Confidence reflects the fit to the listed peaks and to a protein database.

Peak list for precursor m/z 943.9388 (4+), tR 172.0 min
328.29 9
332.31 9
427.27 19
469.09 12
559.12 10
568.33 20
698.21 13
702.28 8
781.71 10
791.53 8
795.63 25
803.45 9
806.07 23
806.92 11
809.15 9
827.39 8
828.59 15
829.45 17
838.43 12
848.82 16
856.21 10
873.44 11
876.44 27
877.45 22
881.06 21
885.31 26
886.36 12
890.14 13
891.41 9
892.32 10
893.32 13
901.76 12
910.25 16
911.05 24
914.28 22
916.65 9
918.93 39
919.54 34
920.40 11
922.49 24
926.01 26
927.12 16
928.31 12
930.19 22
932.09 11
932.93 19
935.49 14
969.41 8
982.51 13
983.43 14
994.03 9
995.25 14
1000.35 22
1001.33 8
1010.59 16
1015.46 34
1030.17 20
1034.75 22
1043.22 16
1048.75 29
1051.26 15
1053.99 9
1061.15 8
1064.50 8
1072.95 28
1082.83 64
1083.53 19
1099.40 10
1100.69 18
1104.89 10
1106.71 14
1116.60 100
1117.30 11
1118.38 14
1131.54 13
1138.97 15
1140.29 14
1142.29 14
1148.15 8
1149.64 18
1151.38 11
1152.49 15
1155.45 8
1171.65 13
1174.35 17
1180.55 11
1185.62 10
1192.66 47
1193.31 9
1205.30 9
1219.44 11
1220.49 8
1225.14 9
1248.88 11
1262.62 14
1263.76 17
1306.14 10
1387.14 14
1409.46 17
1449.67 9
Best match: ESNEELTESC(cam)ETKKLGQSLDC(cam)NAEVYVVPWEK isolated at M+1
Assignment confidence: 0.30
Competing matches: ESNEELTESC(cam)ETKKLGQ(deam)SLDC(cam)NAEVYVVPWEK (0.20); ESNEELTESC(cam)ETKKLGQSLDC(cam)N(deam)AEVYVVPWEK (0.15)
Interpreted peaks, assuming the first: 1082.83 b19^2, 1409.46 b12, 1118.38 y19^2, 1140.29 b20^2, 982.51 b17^2, 890.14 b15^2, 1219.44 y10, 559.12 y4, 1053.99 y18^2, 803.45 b7, 1220.49 y10 13C, 1148.15 y29^3, 702.28 b6

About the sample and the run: Sample: Homo sapiens. Recorded for this sample: method: Orbitrap Fusion Lumos, trypsin digest, CID. Proteins were proteolysed with trypsin. Fragment ions were generated by CID. MS2 resolution: low (0.5 m/z tolerance).